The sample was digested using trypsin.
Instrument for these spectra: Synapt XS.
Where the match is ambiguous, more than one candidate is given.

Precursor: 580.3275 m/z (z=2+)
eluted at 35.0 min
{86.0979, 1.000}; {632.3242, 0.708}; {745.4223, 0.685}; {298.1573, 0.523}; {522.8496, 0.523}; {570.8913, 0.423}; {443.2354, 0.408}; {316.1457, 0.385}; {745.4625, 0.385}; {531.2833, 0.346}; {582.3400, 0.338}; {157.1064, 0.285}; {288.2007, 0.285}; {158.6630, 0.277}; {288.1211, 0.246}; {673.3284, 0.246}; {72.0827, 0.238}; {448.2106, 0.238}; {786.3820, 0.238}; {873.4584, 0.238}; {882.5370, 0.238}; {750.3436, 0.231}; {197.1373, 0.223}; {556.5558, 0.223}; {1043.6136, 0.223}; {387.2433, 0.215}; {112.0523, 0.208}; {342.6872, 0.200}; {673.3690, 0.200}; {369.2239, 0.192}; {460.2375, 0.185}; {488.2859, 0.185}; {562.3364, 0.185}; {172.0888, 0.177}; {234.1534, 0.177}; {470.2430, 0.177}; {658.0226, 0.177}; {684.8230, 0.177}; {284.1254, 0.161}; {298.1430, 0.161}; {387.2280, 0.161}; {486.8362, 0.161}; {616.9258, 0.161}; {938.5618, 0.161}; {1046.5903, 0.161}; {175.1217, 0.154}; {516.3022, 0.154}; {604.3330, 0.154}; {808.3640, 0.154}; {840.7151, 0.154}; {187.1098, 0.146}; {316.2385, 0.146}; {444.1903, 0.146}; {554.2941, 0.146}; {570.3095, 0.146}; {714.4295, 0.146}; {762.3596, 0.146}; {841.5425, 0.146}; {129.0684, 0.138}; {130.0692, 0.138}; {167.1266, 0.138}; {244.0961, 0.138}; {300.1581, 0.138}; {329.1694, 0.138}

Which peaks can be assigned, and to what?
175.1217 y1 +R, 531.2833 y5, 632.3242 y6 +T, 745.4223 y7 +L, 316.1457 b3 +LSD, 157.1064 y1-H2O, 298.1430 b3-H2O, 72.0827 immonium V, 86.0979 immonium L/I

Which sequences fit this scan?
- LSDVLTAPSTR (0.99)